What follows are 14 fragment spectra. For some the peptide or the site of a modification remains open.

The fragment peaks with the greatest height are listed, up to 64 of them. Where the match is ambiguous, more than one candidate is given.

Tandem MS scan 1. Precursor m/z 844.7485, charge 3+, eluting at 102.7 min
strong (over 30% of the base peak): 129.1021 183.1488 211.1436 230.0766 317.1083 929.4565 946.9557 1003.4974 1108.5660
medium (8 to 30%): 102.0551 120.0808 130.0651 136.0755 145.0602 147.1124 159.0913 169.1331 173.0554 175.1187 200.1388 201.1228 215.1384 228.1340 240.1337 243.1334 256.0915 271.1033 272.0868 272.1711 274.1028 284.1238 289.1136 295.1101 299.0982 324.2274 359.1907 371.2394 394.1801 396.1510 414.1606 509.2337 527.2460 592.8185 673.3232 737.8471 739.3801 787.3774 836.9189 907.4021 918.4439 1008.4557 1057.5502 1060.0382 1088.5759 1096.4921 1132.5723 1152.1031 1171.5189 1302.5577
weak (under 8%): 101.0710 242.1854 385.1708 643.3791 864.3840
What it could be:
1. DGGSPILGYVVEC(+57.02)QKPGTAQWNR: confident
Intensity explained: 61%; Bonds covered: 14 of 22; Protein's organism: Homo sapiens; Precursor neutral mass: 2531.224 Da
Annotated peaks:
| m/z | ion |
|---|---|
| 101.07 | immonium Q |
| 102.06 | immonium E |
| 136.08 | immonium Y |
| 145.06 | a(2) |
| 159.09 | immonium W |
| 173.06 | b(2) |
| 175.12 | y(1) |
| 183.15 | int. PI-CO |
| 211.14 | int. PI |
| 230.08 | b(3) |
| 289.11 | a(4) |
| 299.10 | b(4)-H2O |
| 317.11 | b(4) |
| 324.23 | int. PIL |
| 396.15 | b(5)-H2O |
| 414.16 | b(5) |
| 509.23 | b(6)-H2O |
| 527.25 | b(6) |
| 643.38 | int. PILGYV |
| 673.32 | y(11)++ |
| 737.85 | y(12)++ |
| 787.38 | y(13)++ |
| 836.92 | y(14)++ |
| 918.44 | y(15)++ |
| 929.46 | y(8) |
| 946.96 | y(16)++ |
| 1003.50 | y(17)++ |
| 1057.55 | y(9) |
| 1060.04 | y(18)++ |
| 1108.57 | y(19)++ |

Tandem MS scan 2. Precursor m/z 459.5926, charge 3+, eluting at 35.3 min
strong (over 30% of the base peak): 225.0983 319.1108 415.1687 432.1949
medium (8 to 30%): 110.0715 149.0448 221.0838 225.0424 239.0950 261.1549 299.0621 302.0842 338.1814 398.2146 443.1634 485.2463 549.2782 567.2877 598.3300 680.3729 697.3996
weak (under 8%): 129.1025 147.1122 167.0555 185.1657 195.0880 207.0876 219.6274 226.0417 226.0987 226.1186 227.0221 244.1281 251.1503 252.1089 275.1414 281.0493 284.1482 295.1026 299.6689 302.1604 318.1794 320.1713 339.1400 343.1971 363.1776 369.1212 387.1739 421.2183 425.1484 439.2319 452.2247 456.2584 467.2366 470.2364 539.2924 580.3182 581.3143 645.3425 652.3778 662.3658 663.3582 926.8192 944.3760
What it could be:
1. SHITQLVLSHNK: confident
Intensity explained: 41%; Bonds covered: 10 of 11; Protein's organism: Homo sapiens; Precursor neutral mass: 1375.756 Da
Annotated peaks:
| m/z | ion |
|---|---|
| 110.07 | immonium H |
| 129.10 | y(1)-H2O |
| 147.11 | y(1) |
| 207.09 | b(2)-H2O |
| 225.10 | b(2) |
| 244.13 | y(2)-NH3 |
| 261.15 | y(2) |
| 275.14 | b(5)-H2O++ |
| 284.15 | b(5)++ |
| 299.67 | y(5)++ |
| 320.17 | b(3)-H2O |
| 338.18 | b(3) |
| 339.14 | int. SHN |
| 343.20 | int. ITQ |
| 398.21 | y(3) |
| 421.22 | b(4)-H2O |
| 439.23 | b(4) |
| 452.22 | int. LSHN |
| 467.24 | y(4)-H2O |
| 485.25 | y(4) |
| 539.29 | a(5) |
| 549.28 | b(5)-H2O |
| 567.29 | b(5) |
| 580.32 | y(5)-H2O |
| 598.33 | y(5) |
| 652.38 | a(6) |
| 662.37 | b(6)-H2O |
| 680.37 | b(6) |
| 697.40 | y(6) |

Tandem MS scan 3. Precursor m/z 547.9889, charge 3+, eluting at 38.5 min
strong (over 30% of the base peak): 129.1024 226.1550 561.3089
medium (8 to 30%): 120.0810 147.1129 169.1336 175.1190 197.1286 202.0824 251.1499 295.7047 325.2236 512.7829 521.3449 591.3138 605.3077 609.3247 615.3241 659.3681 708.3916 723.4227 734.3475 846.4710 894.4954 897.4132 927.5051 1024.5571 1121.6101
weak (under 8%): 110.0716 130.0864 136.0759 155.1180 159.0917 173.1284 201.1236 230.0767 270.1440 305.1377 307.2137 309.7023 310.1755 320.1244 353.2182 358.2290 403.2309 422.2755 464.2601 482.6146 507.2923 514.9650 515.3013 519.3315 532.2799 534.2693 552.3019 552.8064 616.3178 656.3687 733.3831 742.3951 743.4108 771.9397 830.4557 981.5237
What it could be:
1. VPKPVPPPSKPNAWK: confident
Intensity explained: 62%; Bonds covered: 10 of 14; Protein's organism: Homo sapiens; Precursor neutral mass: 1640.945 Da
Annotated peaks:
| m/z | ion |
|---|---|
| 129.10 | y(1)-H2O |
| 130.09 | y(1)-NH3 |
| 147.11 | y(1) |
| 159.09 | immonium W |
| 169.13 | a(2) |
| 197.13 | b(2) |
| 226.16 | int. PK |
| 307.21 | b(3)-H2O |
| 309.70 | b(6)++ |
| 325.22 | b(3) |
| 358.23 | b(7)++ |
| 422.28 | b(4) |
| 464.26 | y(8)++ |
| 482.61 | y(13)+++ |
| 507.29 | int. PPPSK |
| 512.78 | y(9)++ |
| 514.97 | y(14)+++ |
| 515.30 | y(14)+++ isotope |
| 519.33 | int. PKPVP |
| 521.34 | b(5) |
| 552.30 | y(10)-H2O++ |
| 552.81 | y(10)-H2O++ isotope |
| 561.31 | y(10)++ |
| 615.32 | y(5) |
| 659.37 | y(12)++ |
| 723.42 | y(13)++ |
| 771.94 | y(14)++ |
| 830.46 | y(7) |
| 927.51 | y(8) |
| 1024.56 | y(9) |
| 1121.61 | y(10) |

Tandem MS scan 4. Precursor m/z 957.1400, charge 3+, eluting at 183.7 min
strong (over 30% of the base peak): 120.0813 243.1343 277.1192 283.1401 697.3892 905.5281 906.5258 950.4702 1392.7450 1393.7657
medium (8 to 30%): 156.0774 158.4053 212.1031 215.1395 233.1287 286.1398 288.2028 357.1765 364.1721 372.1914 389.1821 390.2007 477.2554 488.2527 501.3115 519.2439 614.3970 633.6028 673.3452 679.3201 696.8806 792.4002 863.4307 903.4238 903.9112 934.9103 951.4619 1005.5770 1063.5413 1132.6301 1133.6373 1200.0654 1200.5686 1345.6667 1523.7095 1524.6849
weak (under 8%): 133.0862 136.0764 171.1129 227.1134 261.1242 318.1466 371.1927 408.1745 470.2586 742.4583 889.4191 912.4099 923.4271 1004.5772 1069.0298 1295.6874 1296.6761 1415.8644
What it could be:
1. VADALTNAVAHVDDMPNALSALSDLHAH selected as M+1: leaning
2. VADALTN(+0.98)AVAHVDDMPNALSALSDLHAH: doubtful
Protein's organism: Homo sapiens; Precursor neutral mass: 2868.398 Da (M+1 peak)
Annotated peaks (first sequence):
| m/z | ion |
|---|---|
| 156.08 | y(1) |
| 171.11 | b(2) |
| 227.11 | y(2) |
| 283.14 | int. PNA |
| 286.14 | b(3) |
| 357.18 | b(4) |
| 364.17 | y(3) |
| 371.19 | int. ADAL |
| 470.26 | b(5) |
| 477.26 | y(4) |
| 673.35 | y(13)++ |
| 679.32 | y(6) |
| 792.40 | y(7) |
| 863.43 | y(8) |
| 903.42 | b(18)++ |
| 950.47 | y(9) |
| 951.46 | b(19)-NH3++ |
| 1063.54 | b(11) |
| 1200.07 | y(23)++ |
| 1200.57 | y(23)++ isotope |
| 1345.67 | y(13) |
| 1523.71 | b(15) |

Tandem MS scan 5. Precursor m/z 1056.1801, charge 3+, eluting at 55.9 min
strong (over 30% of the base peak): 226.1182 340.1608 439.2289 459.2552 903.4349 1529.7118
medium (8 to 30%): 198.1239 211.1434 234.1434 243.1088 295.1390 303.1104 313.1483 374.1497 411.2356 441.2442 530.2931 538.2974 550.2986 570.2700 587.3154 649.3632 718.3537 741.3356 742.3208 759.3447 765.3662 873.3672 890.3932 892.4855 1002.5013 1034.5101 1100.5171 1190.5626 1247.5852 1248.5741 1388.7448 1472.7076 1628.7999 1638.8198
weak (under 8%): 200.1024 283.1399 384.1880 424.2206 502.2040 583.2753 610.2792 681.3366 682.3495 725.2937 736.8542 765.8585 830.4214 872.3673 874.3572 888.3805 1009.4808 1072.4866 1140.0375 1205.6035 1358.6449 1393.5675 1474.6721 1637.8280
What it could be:
1. MGNAQTGVMPLPQNVVGPQGGMVGQMGAPQSK: confident
Intensity explained: 82%; Bonds covered: 18 of 31; Protein's organism: Homo sapiens; Precursor neutral mass: 3165.518 Da
Annotated peaks:
| m/z | ion |
|---|---|
| 198.12 | int. PQ-CO |
| 200.10 | int. AQ |
| 211.14 | int. PL |
| 226.12 | int. PQ |
| 234.14 | y(2) |
| 243.11 | int. QN |
| 283.14 | int. GPQ |
| 295.14 | int. PQS-H2O |
| 303.11 | b(3) |
| 313.15 | int. PQS |
| 340.16 | int. PQN |
| 374.15 | b(4) |
| 384.19 | int. APQS |
| 439.23 | int. PQNV |
| 441.24 | y(4)-H2O |
| 459.26 | y(4) |
| 502.20 | b(5) |
| 530.29 | y(5) |
| 538.30 | int. PQNVV |
| 550.30 | int. PLPQN |
| 570.27 | int. PQGGMV |
| 587.32 | y(6) |
| 649.36 | int. PLPQNV |
| 718.35 | y(7) |
| 736.85 | y(15)++ |
| 741.34 | b(8)-H2O |
| 742.32 | b(8)-NH3 |
| 759.34 | b(8) |
| 765.37 | y(16)++ |
| 872.37 | b(9)-H2O |
| 873.37 | b(9)-NH3 |
| 890.39 | b(9) |
| 903.43 | y(9) |
| 1002.50 | y(10) |
| 1100.52 | b(11) |
| 1190.56 | y(12) |
| 1247.59 | y(13) |
| 1472.71 | y(15) |
| 1529.71 | y(16) |
| 1628.80 | y(17) |
| 1637.83 | b(16) |

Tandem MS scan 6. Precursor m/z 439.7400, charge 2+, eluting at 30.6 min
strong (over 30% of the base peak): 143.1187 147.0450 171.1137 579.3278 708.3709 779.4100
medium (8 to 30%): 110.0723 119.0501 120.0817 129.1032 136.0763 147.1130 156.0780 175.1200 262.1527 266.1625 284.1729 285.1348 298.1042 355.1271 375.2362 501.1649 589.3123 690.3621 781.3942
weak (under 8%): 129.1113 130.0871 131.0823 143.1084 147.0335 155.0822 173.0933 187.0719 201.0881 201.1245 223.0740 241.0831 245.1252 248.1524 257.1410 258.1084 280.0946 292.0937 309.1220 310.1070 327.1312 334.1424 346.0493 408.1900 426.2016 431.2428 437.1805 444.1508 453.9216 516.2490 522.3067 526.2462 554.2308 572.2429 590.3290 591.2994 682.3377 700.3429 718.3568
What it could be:
1. VAEGFISR: fairly confident
Intensity explained: 51%; Bonds covered: 7 of 7; Protein's organism: Homo sapiens; Precursor neutral mass: 877.465 Da
Annotated peaks:
| m/z | ion |
|---|---|
| 120.08 | immonium F |
| 143.12 | a(2) |
| 171.11 | b(2) |
| 173.09 | int. AE-CO |
| 175.12 | y(1) |
| 187.07 | int. EG |
| 201.09 | int. AE |
| 201.12 | int. IS |
| 245.13 | y(2)-NH3 |
| 258.11 | int. AEG |
| 262.15 | y(2) |
| 334.14 | int. EGF |
| 375.24 | y(3) |
| 522.31 | y(4) |
| 579.33 | y(5) |
| 690.36 | y(6)-H2O |
| 708.37 | y(6) |
| 779.41 | y(7) |

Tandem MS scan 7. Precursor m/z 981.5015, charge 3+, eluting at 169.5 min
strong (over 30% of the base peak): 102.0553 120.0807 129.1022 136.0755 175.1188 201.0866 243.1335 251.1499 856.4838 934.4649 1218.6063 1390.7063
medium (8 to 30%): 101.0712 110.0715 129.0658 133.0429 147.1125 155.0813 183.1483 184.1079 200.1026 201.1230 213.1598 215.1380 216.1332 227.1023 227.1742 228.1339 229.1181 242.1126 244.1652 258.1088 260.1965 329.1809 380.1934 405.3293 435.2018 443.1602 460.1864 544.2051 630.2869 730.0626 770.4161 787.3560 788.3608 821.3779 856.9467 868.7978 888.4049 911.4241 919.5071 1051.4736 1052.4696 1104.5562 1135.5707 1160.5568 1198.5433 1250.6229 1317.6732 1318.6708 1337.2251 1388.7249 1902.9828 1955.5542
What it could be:
1. KVVNSC(+57.02)HRQMAEIAVNAVLTVADMER selected as M+1: fairly confident
Intensity explained: 23%; Bonds covered: 8 of 25; Protein's organism: Homo sapiens; Precursor neutral mass: 2941.483 Da (M+1 peak)
Annotated peaks:
| m/z | ion |
|---|---|
| 101.07 | immonium Q |
| 102.06 | immonium E |
| 110.07 | immonium H |
| 133.04 | immonium C(cam) |
| 175.12 | y(1) |
| 435.20 | y(3) |
| 821.38 | y(7) |
| 934.46 | y(8) |
| 1104.56 | y(10) |
| 1218.61 | y(11) |
| 1317.67 | y(12) |
| 1318.67 | y(12) isotope |
| 1388.72 | y(13) |

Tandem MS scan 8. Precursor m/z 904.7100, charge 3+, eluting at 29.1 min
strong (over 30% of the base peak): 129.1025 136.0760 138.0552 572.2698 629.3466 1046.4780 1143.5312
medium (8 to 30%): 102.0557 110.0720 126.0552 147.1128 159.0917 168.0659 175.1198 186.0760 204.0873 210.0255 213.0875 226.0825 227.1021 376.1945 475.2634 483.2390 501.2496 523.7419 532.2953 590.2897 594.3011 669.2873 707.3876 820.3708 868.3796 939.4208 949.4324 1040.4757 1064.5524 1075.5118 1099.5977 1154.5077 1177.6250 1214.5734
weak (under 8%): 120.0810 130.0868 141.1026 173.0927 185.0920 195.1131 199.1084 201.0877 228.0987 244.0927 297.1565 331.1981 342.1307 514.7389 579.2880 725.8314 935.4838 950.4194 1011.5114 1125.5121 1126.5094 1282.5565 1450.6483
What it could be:
1. ETENNDSETAENYAPPETEDVSNR selected as M+1: tentative
2. ETENN(+0.98)DSETAENYAPPETEDVSNR: doubtful
3. ETEN(+0.98)NDSETAENYAPPETEDVSNR: doubtful
4. ETENNDSETAEN(+0.98)YAPPETEDVSNR: doubtful
Protein's organism: Homo sapiens; Precursor neutral mass: 2711.108 Da (M+1 peak)
Annotated peaks (first sequence):
| m/z | ion |
|---|---|
| 102.06 | a(1) |
| 136.08 | immonium Y |
| 173.09 | int. TA |
| 175.12 | y(1) |
| 195.11 | int. PP |
| 199.11 | int. PE-CO |
| 201.09 | int. AE |
| 213.09 | b(2)-H2O |
| 226.08 | int. EN-H2O |
| 227.10 | int. PE |
| 244.09 | int. EN |
| 342.13 | b(3)-H2O |
| 376.19 | y(3) |
| 475.26 | y(4) |
| 514.74 | y(9)-H2O++ |
| 523.74 | y(9)++ |
| 572.27 | y(10)++ |
| 590.29 | y(5) |
| 949.43 | y(8) |
| 1046.48 | y(9) |
| 1125.51 | y(10)-H2O |
| 1126.51 | y(10)-NH3 |
| 1143.53 | y(10) |
| 1214.57 | y(11) |

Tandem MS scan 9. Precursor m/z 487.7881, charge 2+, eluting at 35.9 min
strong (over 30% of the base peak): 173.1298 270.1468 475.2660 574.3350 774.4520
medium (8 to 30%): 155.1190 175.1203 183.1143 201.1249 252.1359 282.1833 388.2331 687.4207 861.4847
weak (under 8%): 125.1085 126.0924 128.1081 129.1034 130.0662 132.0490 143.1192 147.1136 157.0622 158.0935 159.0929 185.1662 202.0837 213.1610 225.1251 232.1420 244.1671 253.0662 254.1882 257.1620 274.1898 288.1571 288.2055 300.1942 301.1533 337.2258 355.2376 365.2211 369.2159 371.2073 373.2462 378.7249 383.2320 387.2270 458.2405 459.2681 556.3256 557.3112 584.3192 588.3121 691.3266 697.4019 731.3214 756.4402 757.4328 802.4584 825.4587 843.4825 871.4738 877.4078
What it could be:
1. LSSLVSNVR: confident
Intensity explained: 81%; Bonds covered: 8 of 8; Protein's organism: Homo sapiens; Precursor neutral mass: 973.562 Da
Annotated peaks:
| m/z | ion |
|---|---|
| 158.09 | y(1)-NH3 |
| 173.13 | a(2) |
| 175.12 | y(1) |
| 183.11 | b(2)-H2O |
| 185.17 | int. LV-CO |
| 201.12 | b(2) |
| 202.08 | int. SN |
| 213.16 | int. LV |
| 257.16 | y(2)-NH3 |
| 270.15 | b(3)-H2O |
| 274.19 | y(2) |
| 282.18 | int. SLV-H2O |
| 288.16 | b(3) |
| 300.19 | int. SLV |
| 301.15 | int. VSN |
| 371.21 | y(3)-NH3 |
| 378.72 | y(7)-H2O++ |
| 383.23 | b(4)-H2O |
| 387.23 | int. SSLV |
| 388.23 | y(3) |
| 458.24 | y(4)-NH3 |
| 475.27 | y(4) |
| 556.33 | y(5)-H2O |
| 557.31 | y(5)-NH3 |
| 574.34 | y(5) |
| 687.42 | y(6) |
| 756.44 | y(7)-H2O |
| 757.43 | y(7)-NH3 |
| 774.45 | y(7) |
| 843.48 | y(8)-H2O |
| 861.48 | y(8) |

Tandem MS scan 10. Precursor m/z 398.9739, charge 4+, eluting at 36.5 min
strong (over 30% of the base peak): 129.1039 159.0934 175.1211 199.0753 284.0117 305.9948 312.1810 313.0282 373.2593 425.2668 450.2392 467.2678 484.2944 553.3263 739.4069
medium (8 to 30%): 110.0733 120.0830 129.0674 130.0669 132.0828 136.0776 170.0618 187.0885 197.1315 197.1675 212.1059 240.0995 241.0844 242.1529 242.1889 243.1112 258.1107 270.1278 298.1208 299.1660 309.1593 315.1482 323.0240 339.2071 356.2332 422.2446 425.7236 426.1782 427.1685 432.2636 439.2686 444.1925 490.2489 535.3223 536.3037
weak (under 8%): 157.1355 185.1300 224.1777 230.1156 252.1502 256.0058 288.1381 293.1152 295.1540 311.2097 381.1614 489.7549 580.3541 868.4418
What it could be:
1. KLNQLQEWQLHR: confident
Intensity explained: 56%; Bonds covered: 8 of 11; Protein's organism: Homo sapiens; Precursor neutral mass: 1591.866 Da
Annotated peaks:
| m/z | ion |
|---|---|
| 110.07 | immonium H |
| 159.09 | immonium W |
| 175.12 | y(1) |
| 224.18 | b(2)-H2O |
| 230.12 | int. QE-CO |
| 240.10 | int. QE-H2O |
| 242.15 | int. QL |
| 242.19 | b(2) |
| 243.11 | int. NQ |
| 258.11 | int. QE |
| 295.15 | y(2)-NH3 |
| 312.18 | y(2) |
| 315.15 | int. WQ |
| 339.21 | b(3)-NH3 |
| 356.23 | b(3) |
| 425.27 | y(3) |
| 425.72 | y(6)-H2O++ |
| 444.19 | int. QEW |
| 467.27 | b(4)-NH3 |
| 484.29 | b(4) |
| 489.75 | y(7)-H2O++ |
| 490.25 | y(7)-NH3++ |
| 536.30 | y(4)-NH3 |
| 553.33 | y(4) |
| 580.35 | b(5)-NH3 |
| 739.41 | y(5) |

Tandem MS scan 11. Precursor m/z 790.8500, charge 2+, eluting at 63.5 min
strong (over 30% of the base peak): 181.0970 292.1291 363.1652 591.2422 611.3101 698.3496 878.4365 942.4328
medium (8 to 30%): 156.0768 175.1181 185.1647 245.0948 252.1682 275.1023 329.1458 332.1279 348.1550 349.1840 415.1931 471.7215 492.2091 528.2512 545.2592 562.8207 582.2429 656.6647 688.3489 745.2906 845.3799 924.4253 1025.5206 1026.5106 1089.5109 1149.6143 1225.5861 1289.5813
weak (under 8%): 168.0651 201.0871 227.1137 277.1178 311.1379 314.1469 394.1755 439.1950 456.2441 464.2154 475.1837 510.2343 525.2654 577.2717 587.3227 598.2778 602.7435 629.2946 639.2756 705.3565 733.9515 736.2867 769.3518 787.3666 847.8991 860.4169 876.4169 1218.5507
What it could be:
1. YQAEFPM(+15.99)SPVTSAH: fairly confident
Intensity explained: 68%; Bonds covered: 11 of 13; Precursor neutral mass: 1579.685 Da
Annotated peaks:
| m/z | ion |
|---|---|
| 156.08 | y(1) |
| 201.09 | int. AE |
| 227.11 | y(2) |
| 245.09 | int. PM(+15.99) |
| 275.10 | b(2)-NH3 |
| 277.12 | int. EF |
| 292.13 | b(2) |
| 314.15 | y(3) |
| 329.15 | int. QAE |
| 332.13 | int. PM(+15.99)S |
| 348.16 | int. AEF |
| 363.17 | b(3) |
| 415.19 | y(4) |
| 456.24 | int. PVTSA |
| 464.22 | a(4) |
| 471.72 | y(9)++ |
| 475.18 | b(4)-NH3 |
| 492.21 | b(4) |
| 528.25 | int. PM(+15.99)SPV |
| 545.26 | y(10)++ |
| 611.31 | y(6) |
| 629.29 | int. PM(+15.99)SPVT |
| 639.28 | b(5) |
| 698.35 | y(7) |
| 845.38 | y(8) |
| 878.44 | y(9)-CH4SO |
| 924.43 | y(9)-H2O |
| 942.43 | y(9) |
| 1089.51 | y(10) |
| 1218.55 | y(11) |
| 1225.59 | y(12)-CH4SO |
| 1289.58 | y(12) |

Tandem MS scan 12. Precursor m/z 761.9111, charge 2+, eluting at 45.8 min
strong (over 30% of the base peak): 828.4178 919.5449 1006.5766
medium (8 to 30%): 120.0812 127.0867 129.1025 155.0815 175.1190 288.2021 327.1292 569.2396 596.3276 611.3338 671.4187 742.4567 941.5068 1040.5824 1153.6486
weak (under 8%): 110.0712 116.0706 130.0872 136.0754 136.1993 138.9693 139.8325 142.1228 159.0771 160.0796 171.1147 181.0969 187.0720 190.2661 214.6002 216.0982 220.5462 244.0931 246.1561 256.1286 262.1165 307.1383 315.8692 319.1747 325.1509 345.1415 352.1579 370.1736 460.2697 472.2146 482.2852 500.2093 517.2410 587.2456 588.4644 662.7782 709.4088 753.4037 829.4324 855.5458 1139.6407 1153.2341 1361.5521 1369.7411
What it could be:
1. GPTNFSPIINHVAR: confident
Intensity explained: 52%; Bonds covered: 10 of 13; Protein's organism: Homo sapiens; Precursor neutral mass: 1521.808 Da
Annotated peaks:
| m/z | ion |
|---|---|
| 110.07 | immonium H |
| 120.08 | immonium F |
| 127.09 | a(2) |
| 155.08 | b(2) |
| 171.11 | int. VA |
| 175.12 | y(1) |
| 216.10 | int. TN |
| 246.16 | y(2) |
| 256.13 | b(3) |
| 262.12 | int. NF |
| 352.16 | b(4)-H2O |
| 370.17 | b(4) |
| 460.27 | y(8)++ |
| 482.29 | y(4) |
| 500.21 | b(5)-NH3 |
| 517.24 | b(5) |
| 587.25 | b(6)-NH3 |
| 596.33 | y(5) |
| 709.41 | y(6) |
| 753.40 | prec-NH3++ |
| 919.54 | y(8) |
| 1006.58 | y(9) |
| 1153.65 | y(10) |

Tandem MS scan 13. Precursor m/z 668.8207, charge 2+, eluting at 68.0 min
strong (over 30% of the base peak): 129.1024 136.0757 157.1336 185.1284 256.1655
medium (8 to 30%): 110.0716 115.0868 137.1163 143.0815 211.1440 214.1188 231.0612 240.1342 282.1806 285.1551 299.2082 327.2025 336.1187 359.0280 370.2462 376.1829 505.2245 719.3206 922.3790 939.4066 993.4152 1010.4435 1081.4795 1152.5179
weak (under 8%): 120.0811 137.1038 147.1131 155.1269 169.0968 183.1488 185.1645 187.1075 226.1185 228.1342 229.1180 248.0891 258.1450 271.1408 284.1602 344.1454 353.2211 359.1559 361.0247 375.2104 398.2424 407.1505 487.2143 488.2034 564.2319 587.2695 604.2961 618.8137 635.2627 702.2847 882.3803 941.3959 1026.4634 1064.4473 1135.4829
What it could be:
1. ALAAAGYDVEKN(+0.98)N: fairly confident
Intensity explained: 74%; Bonds covered: 10 of 12; Precursor neutral mass: 1335.627 Da
Annotated peaks:
| m/z | ion |
|---|---|
| 115.09 | int. AA-CO |
| 136.08 | immonium Y |
| 143.08 | int. AA |
| 157.13 | a(2) |
| 185.13 | b(2) |
| 214.12 | int. AAA |
| 229.12 | int. VE |
| 231.06 | y(2)-NH3 |
| 240.13 | int. EK-H2O |
| 248.09 | y(2) |
| 256.17 | b(3) |
| 258.15 | int. EK |
| 271.14 | int. AAAG |
| 299.21 | a(4) |
| 327.20 | b(4) |
| 336.12 | int. GYD |
| 344.15 | int. DVE |
| 359.16 | y(3)-NH3 |
| 370.25 | a(5) |
| 376.18 | y(3) |
| 398.24 | b(5) |
| 487.21 | y(4)-H2O |
| 488.20 | y(4)-NH3 |
| 505.22 | y(4) |
| 587.27 | y(5)-NH3 |
| 604.30 | y(5) |
| 719.32 | y(6) |
| 882.38 | y(7) |
| 922.38 | y(8)-NH3 |
| 939.41 | y(8) |
| 993.42 | y(9)-NH3 |
| 1010.44 | y(9) |
| 1064.45 | y(10)-NH3 |
| 1081.48 | y(10) |
| 1135.48 | y(11)-NH3 |
| 1152.52 | y(11) |

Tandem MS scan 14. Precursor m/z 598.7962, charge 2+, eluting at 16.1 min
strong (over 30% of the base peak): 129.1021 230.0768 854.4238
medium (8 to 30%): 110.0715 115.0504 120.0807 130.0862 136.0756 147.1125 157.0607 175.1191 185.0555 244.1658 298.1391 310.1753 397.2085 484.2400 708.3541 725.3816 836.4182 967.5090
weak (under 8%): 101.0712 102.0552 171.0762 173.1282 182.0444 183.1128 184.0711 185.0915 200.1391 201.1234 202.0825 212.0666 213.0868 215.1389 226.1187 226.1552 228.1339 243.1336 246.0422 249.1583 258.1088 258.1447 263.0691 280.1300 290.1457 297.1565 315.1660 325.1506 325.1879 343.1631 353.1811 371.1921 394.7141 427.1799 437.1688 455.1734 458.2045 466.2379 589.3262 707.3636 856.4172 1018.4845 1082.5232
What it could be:
1. NN(+0.98)IEQISSYK: fairly confident
2. N(+0.98)NIEQISSYK: doubtful
Intensity explained: 68%; Bonds covered: 7 of 9; Protein's organism: Homo sapiens; Precursor neutral mass: 1195.578 Da
Annotated peaks (first sequence):
| m/z | ion |
|---|---|
| 101.07 | immonium Q |
| 102.06 | immonium E |
| 129.10 | y(1)-H2O |
| 130.09 | y(1)-NH3 |
| 136.08 | immonium Y |
| 147.11 | y(1) |
| 173.13 | int. IS-CO |
| 183.11 | int. IS-H2O |
| 201.12 | int. IS |
| 202.08 | a(2) |
| 212.07 | b(2)-H2O |
| 215.14 | int. IE-CO |
| 230.08 | b(2) |
| 243.13 | int. IE |
| 258.11 | int. EQ |
| 310.18 | y(2) |
| 315.17 | a(3) |
| 325.15 | b(3)-H2O |
| 343.16 | b(3) |
| 353.18 | int. IEQ-H2O |
| 371.19 | int. IEQ |
| 397.21 | y(3) |
| 455.17 | b(4)-NH3 |
| 484.24 | y(4) |
| 708.35 | y(6)-NH3 |
| 725.38 | y(6) |
| 836.42 | y(7)-H2O |
| 854.42 | y(7) |
| 967.51 | y(8) |

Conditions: The specimen is from Homo sapiens. Fragmentation used: HCD.